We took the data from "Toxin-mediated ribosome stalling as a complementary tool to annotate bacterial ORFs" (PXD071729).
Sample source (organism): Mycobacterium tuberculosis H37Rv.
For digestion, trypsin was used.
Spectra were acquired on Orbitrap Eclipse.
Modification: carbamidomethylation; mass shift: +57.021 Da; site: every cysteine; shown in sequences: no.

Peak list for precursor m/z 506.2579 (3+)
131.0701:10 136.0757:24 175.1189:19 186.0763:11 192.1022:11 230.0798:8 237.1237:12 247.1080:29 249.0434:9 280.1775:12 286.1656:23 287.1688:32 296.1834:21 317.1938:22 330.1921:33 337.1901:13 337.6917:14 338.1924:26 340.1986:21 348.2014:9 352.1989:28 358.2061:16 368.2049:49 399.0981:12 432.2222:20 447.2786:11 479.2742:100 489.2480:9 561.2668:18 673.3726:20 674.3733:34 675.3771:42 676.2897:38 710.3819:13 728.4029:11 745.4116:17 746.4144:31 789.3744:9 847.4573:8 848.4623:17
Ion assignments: 175.1189 y1 +R | 317.1938 y3 +AA | 432.2222 y4 +D | 561.2668 y5 +E | 676.2897 y6 +D | 789.3744 y7 +L | 728.4029 b7 | 710.3819 b7-H2O
Peptide candidates: {"KAQELGTLDEDAAR": "90%"}
Modified residues: none | Molecular formula: C62H105N19O25 | Mass error: -0.7 ppm | Explained intensity: 17% | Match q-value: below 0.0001 | Source protein: SnoaL-like domain-containing protein (Rv0138, P96815) | Order taken from the database: K1-T7